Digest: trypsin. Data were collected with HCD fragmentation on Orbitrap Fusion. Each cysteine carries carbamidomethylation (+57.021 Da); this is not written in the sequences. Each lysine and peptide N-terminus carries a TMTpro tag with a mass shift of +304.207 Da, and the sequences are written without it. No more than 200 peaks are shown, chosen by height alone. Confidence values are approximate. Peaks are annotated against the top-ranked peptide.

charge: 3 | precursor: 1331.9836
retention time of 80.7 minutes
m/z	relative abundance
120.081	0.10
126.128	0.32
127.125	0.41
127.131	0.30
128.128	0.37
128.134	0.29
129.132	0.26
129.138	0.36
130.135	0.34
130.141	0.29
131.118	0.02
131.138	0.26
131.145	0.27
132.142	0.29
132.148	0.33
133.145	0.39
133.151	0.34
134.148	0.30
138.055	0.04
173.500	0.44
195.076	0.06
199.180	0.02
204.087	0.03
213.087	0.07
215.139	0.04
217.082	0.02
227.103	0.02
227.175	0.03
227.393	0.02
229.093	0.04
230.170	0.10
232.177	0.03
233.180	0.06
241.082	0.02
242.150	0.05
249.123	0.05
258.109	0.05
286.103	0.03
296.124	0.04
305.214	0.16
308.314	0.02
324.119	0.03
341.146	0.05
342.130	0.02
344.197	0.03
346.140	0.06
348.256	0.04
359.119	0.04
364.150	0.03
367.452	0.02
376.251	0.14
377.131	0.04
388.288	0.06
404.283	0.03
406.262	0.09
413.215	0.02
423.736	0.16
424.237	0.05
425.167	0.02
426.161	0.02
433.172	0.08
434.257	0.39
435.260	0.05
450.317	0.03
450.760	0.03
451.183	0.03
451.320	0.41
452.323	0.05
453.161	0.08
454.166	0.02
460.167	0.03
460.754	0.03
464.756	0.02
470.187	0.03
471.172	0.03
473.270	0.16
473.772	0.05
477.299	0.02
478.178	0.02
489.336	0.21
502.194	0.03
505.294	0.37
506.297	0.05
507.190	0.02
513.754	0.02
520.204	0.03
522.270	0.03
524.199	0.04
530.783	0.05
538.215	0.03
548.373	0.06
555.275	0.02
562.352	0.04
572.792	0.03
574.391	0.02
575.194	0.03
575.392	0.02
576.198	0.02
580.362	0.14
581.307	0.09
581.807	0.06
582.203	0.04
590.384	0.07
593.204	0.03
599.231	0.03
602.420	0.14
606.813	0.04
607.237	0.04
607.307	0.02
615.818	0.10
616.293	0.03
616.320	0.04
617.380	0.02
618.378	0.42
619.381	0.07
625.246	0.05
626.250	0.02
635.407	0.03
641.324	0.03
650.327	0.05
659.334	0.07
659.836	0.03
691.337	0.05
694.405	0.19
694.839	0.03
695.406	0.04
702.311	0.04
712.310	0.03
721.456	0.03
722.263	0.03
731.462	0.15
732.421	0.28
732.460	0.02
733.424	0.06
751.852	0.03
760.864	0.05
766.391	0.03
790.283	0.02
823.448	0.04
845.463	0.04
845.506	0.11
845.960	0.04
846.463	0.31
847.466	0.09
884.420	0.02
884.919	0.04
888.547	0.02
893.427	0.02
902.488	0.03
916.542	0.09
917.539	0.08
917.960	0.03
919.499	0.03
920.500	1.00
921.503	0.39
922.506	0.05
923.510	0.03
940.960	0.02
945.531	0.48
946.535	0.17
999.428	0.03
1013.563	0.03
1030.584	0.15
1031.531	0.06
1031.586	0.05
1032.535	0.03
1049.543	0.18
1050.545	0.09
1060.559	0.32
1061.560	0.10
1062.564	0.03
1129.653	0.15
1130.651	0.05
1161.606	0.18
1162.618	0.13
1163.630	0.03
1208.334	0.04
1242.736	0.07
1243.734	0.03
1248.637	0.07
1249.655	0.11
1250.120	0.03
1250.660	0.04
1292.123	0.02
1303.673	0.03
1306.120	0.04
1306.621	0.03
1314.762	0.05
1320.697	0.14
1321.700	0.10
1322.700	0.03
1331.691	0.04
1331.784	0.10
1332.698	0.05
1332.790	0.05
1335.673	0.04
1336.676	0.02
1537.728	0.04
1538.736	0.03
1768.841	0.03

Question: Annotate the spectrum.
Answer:
451.320	y1 +K
580.362	y2 +E
694.405	y3 +N
823.448	y4 +E
920.500	y5 +P
460.754	y5^2
1049.543	y6 +E
1249.655	y8 +SL
1320.697	y9 +A
434.257	b1 +E
505.294	b2 +A
618.378	b3 +I
732.421	b4 +N
846.463	b5 +N
945.531	b6 +V
1060.559	b7 +D
1161.606	b8 +T
1248.637	b9 +S
1335.673	b10 +S
1537.728	b12 +SD
562.352	y2-18
902.488	y5-18
1031.531	y6-18
1303.673	y9-17
406.262	a1
477.299	a2
590.384	a3
917.539	a6
199.180	internal IL-28
215.139	internal TI
217.082	internal DT
227.103	internal EP
227.175	internal IL
229.093	internal NN
242.150	internal LQ
249.123	internal FT
258.109	internal QE
341.146	internal PEN
346.140	internal DFT-18
364.150	internal DFT
377.131	internal SSSD
413.215	internal AINN
451.183	internal SDFT
470.187	internal EPEN
120.081	imm. F
305.214	whole tag
126.128	reporter ion
127.125	reporter ion
127.131	reporter ion
128.128	reporter ion
128.134	reporter ion
129.132	reporter ion
129.138	reporter ion
130.135	reporter ion
130.141	reporter ion
131.138	reporter ion
131.145	reporter ion
132.142	reporter ion
132.148	reporter ion
133.145	reporter ion
133.151	reporter ion
134.148	reporter ion
435.260	b1 M+1
452.323	y1 M+1
506.297	b2 M+1
619.381	b3 M+1
695.406	y3 M+1
733.424	b4 M+1
847.466	b5 M+1
921.503	y5 M+1
922.506	y5 M+2
923.510	y5 M+3
946.535	b6 M+1
1032.535	y6-18 M+1
1050.545	y6 M+1
1061.560	b7 M+1
1062.564	b7 M+2
1162.618	b8 M+1
1163.630	b8 M+2
1250.660	y8 M+1
1321.700	y9 M+1
1322.700	y9 M+2
1336.676	b10 M+1
1538.736	b12 M+1

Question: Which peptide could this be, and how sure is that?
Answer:
* EAINNVDTSSSDFTILQEM[Oxidation]EEASLEPENEK - secure, 99%

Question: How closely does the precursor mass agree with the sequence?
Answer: Computed m/z 1331.9800, giving +2.7 ppm error.

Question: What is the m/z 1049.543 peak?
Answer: m/z 1049.543 is y6: the last 6 residues (EPENEK), charge 1+.

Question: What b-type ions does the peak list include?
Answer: b1, b2, b3, b4, b5, b6, b7, b8, b9, b10 and b12.

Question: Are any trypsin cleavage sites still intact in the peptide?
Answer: No.